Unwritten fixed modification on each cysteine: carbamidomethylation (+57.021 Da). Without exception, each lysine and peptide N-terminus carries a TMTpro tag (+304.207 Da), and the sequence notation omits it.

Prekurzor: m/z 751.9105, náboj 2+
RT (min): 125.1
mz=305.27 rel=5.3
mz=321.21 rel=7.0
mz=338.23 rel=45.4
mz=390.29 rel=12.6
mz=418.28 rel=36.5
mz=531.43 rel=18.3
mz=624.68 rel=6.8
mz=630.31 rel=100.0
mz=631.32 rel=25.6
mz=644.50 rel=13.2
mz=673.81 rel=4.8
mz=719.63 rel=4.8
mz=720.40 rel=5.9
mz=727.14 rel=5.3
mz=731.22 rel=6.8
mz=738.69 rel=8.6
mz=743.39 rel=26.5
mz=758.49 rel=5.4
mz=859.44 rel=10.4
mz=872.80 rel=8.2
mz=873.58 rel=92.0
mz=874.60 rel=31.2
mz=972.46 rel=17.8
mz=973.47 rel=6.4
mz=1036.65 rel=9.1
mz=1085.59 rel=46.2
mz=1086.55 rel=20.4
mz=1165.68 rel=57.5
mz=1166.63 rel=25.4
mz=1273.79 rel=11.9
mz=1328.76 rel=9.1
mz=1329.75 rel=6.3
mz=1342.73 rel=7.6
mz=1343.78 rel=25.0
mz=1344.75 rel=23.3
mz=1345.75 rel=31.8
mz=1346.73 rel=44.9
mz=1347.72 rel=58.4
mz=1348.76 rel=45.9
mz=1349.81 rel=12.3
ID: ILLNDYEYR 0.99
Modified residues: only the fixed ones
Monoisotopic mass: 1501.8101 Da
Matched intensity: 63%
Backbone bonds with an ion: 8 of 8
Taxon: Homo sapiens
Observed mass: 1501.806 Da
Residues the ladder does not order: none
Interpreted peaks: 321.21: y2-NH3 | 338.23: y2 | 390.29: a1 | 418.28: b1 | 531.43: b2 | 630.31: y4 | 631.32: y4 iso1 | 644.50: b3 | 758.49: b4 | 859.44: y6 | 873.58: b5 | 874.60: b5 iso1 | 972.46: y7 | 973.47: y7 iso1 | 1036.65: b6 | 1085.59: y8 | 1086.55: y8 iso1 | 1165.68: b7 | 1166.63: b7 iso1 | 1328.76: b8 | 1329.75: b8 iso1

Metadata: The material is from Homo sapiens. Sample conditions: strain: HEK293A; material: cells; extract: streptavidin pulldown of biotinylated proteins; multiplexed conditions: Galphaq(Q209L)-TurboID, Galphaq(wild type)-TurboID, TurboID-CaaX control. Enzymatic digestion was performed using trypsin. MS instrument: Orbitrap Fusion | fragmentation: CID. Fragment tolerance: 0.5 m/z.